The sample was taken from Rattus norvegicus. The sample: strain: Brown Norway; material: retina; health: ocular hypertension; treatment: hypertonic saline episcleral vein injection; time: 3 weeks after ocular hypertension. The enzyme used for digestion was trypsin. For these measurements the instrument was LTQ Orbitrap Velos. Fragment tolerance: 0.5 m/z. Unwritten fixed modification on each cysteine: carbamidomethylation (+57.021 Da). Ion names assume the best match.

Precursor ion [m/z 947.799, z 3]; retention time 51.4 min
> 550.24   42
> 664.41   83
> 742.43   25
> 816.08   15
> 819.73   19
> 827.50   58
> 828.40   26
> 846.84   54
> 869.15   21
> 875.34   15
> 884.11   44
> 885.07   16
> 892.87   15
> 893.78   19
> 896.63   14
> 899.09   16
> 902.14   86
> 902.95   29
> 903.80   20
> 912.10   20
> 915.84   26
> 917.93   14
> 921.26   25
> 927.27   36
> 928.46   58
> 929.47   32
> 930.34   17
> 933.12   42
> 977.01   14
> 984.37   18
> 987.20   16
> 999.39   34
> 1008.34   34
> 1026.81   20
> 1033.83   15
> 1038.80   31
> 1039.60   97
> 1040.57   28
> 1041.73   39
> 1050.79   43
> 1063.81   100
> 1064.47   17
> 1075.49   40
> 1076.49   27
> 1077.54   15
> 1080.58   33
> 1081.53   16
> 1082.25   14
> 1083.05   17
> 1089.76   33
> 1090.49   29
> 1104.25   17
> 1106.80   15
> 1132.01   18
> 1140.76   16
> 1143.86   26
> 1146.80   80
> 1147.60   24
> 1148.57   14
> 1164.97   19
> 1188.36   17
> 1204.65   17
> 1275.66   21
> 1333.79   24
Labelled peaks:
ion	m/z
y4	550.24
y5 +N	664.41
y6 +Y	827.50
y7 +T	928.46
y8 +F	1075.49
y9 +E	1204.65
y10 +E	1333.79
y15^2	902.14
y18^2 +PTV	1050.79
y20^2 +GE	1143.86
b7	742.43
b10 +PTV	1039.60
b16^2	819.73
b17^2 +E	884.11
b19^2 +FT	1008.34
b20^2 +Y	1089.76
b21^2 +N	1146.80
y6 M+1	828.40
y7 M+1	929.47
b10 M+1	1040.57
y8 M+1	1076.49
Peptide: EKNAIGEPTVPSTLAEEFTYNPFMR
Posterior probability: 0.90
Alternatives: nothing close
Mods: none
Theoretical neutral mass: 2840.3691 Da
Matched intensity: 48%
Bonds covered: 10 of 24
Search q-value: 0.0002
From protein: Hydroxyacylglutathione hydrolase, mitochondrial (Hagh, O35952)
Measured neutral mass: 2840.375 Da